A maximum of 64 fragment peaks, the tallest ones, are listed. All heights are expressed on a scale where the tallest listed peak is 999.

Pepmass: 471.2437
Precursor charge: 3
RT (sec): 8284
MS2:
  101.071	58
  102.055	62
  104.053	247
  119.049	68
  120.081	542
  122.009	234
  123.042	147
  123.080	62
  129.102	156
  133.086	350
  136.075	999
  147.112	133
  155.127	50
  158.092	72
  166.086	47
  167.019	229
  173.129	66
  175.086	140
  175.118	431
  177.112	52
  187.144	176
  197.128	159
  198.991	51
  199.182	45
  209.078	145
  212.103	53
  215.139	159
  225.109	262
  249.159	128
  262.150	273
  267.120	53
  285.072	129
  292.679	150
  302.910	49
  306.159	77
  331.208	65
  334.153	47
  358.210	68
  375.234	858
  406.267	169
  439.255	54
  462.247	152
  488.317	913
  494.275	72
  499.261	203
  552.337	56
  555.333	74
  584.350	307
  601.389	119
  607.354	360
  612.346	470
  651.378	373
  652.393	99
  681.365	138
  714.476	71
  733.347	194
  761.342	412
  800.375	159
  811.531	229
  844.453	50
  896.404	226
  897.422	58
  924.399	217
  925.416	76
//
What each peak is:
y1 175.118
y2 262.150
y3 375.234
y4 488.317
y5 651.378
y6 800.375
b5 499.261
b6 612.346
b7 761.342
b8 924.399
y1-17 158.092
y3-17 358.210
a6 584.350
a7 733.347
a8 896.404
immonium Y 136.075
First choice: LRDGGLC(mmts)YLLSR
P(correct): 0.99
Theoretical neutral mass: 1410.7112 Da
Precursor mass error: -1.3 ppm
Bonds covered: 7 of 11
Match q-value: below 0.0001
Observed mass: 1410.709 Da
Residues whose order the peaks leave open: L1-G5

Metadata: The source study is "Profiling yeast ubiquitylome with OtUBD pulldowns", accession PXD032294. The sample under study is from Saccharomyces cerevisiae. The sample: material: whole cell lysate, affinity pulldown eluate; medium: YPD; time: mid-exponential phase. The proteins underwent trypsin digestion. MS used: Q Exactive.